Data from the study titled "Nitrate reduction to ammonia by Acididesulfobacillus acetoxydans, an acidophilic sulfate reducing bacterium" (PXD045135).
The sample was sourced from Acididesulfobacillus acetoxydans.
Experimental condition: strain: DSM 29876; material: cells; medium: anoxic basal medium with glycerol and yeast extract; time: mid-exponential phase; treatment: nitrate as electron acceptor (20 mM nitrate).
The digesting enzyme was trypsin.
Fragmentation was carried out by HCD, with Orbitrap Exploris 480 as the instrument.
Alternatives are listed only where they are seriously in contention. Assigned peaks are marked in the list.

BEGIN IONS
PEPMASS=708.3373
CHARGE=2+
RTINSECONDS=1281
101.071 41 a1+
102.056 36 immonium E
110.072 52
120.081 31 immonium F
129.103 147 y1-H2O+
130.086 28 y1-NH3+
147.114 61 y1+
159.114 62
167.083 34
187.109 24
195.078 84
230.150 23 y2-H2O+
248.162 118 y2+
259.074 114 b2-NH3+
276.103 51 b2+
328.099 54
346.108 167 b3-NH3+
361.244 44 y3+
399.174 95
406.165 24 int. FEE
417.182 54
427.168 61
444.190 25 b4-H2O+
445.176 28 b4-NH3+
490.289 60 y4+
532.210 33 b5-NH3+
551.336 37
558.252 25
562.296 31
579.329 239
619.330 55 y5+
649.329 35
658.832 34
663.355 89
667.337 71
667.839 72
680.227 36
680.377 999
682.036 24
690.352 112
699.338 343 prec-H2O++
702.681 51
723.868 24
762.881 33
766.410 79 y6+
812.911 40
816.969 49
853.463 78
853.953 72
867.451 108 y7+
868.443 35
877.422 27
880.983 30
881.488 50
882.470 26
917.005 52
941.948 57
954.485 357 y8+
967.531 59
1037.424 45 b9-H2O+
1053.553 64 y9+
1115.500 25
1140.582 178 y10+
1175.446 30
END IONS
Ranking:
- QM(ox)SVSTFEEITK (0.90)
PTMs: oxidation on M2; Monoisotopic mass: 1414.6650 Da; Error: -3.5 ppm; Matched intensity: 42%; Backbone bonds with an ion: 10 of 11; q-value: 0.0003; From protein: Large ribosomal subunit protein uL2 (rplB, A0A8S0WLR4); Species: Acididesulfobacillus acetoxydans; Precursor neutral mass: 1414.660 Da